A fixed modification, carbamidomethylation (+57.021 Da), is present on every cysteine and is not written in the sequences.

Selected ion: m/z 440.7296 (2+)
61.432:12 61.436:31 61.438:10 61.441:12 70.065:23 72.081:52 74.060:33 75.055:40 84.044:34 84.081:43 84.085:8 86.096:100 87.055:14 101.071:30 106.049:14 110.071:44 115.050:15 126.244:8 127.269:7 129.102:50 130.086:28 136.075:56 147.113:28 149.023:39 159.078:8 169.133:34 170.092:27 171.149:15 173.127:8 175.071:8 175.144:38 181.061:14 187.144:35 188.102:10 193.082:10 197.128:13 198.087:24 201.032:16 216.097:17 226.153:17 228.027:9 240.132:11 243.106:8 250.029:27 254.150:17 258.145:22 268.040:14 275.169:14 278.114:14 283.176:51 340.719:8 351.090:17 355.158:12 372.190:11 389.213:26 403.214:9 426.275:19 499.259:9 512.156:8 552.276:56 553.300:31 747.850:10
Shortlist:
1. GGTIYNQK 0.99
PTMs: none
Formula: C38H61N11O13
Calculated monoisotopic mass: 879.4450 Da
Precursor error: -0.4 ppm
Share of listed intensity explained: 43%
Backbone bonds with an ion: 6 of 7
Protein match: Immunoglobulin heavy variable V1-18 (Ighv1-18, A0A0A6YXN4)
Organism: Mus musculus
Fragment assignments: 86.096 -> Imm-L/I, 136.075 -> Imm-Y, 552.276 -> y4, 129.102 -> y1-H2O, 84.081 -> Imm-K-NH3, 84.044 -> Imm-Q-NH3, 74.060 -> Imm-T, 101.071 -> Imm-Q, 147.113 -> y1, 130.086 -> y1-NH3, 389.213 -> y3, 198.087 -> b3-H2O, 258.145 -> y2-NH3, 216.097 -> b3, 115.050 -> b2, 87.055 -> a2, 275.169 -> y2, 372.190 -> y3-NH3, 188.102 -> a3, 403.214 -> y7-H2O++

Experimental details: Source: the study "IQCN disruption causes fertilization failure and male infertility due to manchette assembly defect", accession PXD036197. Origin (species): Mus musculus. The digesting enzyme was trypsin. Mass spectrometer used: Q Exactive HF. Note that fragments of known charge are reported as if singly charged.